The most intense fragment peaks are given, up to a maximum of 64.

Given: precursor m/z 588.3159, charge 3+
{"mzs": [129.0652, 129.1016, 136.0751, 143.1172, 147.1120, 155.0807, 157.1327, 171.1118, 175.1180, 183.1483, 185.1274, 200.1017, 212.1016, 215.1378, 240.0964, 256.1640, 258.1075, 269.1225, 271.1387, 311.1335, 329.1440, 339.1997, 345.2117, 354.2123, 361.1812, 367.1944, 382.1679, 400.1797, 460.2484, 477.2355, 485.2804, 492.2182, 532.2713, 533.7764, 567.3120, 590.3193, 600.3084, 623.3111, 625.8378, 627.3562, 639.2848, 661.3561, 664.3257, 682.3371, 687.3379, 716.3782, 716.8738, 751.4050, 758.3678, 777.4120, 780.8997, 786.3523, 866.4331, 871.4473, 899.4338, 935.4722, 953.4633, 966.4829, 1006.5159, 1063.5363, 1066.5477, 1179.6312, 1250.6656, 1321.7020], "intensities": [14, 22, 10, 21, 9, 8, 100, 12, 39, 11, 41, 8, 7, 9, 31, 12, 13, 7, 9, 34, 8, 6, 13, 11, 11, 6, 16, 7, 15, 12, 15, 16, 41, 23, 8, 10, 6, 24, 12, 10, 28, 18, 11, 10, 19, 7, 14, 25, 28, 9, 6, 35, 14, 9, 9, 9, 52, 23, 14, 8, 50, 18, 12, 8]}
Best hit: ALEQAAILSDKYVADR
Chance of being right: 99%
Also possible: n/a
Modified residues: none
Elemental formula: C77H127N21O26
Precursor mass error: -0.1 ppm
Explained intensity: 60%
Backbone bonds with an ion: 12 of 15
From protein: ATP-dependent clp protease ATP-binding subunit (clpC, A0A6B9XNB8)
Protein positions: 380-395
Protein's organism: Phaeodactylum tricornutum
Observed mass: 1761.926 Da
Residues whose order the peaks leave open: A1-L2, E3-Q4, A14-D15
Peak assignments: y1 (175.1180) | y3 (361.1812) | y4 (460.2484) | y5 (623.3111) | y6 (751.4050) | y7 (866.4331) | y8 (953.4633) | y8^2+ (477.2355) | y9 (1066.5477) | y9^2+ (533.7764) | y10 (1179.6312) | y10^2+ (590.3193) | y11 (1250.6656) | y11^2+ (625.8378) | y12 (1321.7020) | y12^2+ (661.3561) | b2 (185.1274) | y13-H2O^2+ (716.3782) | y13-NH3^2+ (716.8738) | y14-H2O^2+ (780.8997) | a2 (157.1327) | int VA-CO (143.1172) | int VA (171.1118) | int QA (200.1017) | int EQ-H2O (240.0964) | int AAI (256.1640) | int EQ (258.1075) | int QAA (271.1387) | int EQA-H2O (311.1335) | int EQA (329.1440) | int EQAA (400.1797) | imm Y (136.0751)
Likely interfering peptide: LPGNIDYSGLK/2 at m/z 588.82, with y1 (147.1120) | y5 (567.3120) | y6 (682.3371) | y9 (966.4829) | y10 (1063.5363)

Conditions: Origin (species): Phaeodactylum tricornutum. The sample: material: cells. Cleaved with trypsin. Recorded on Q Exactive Plus.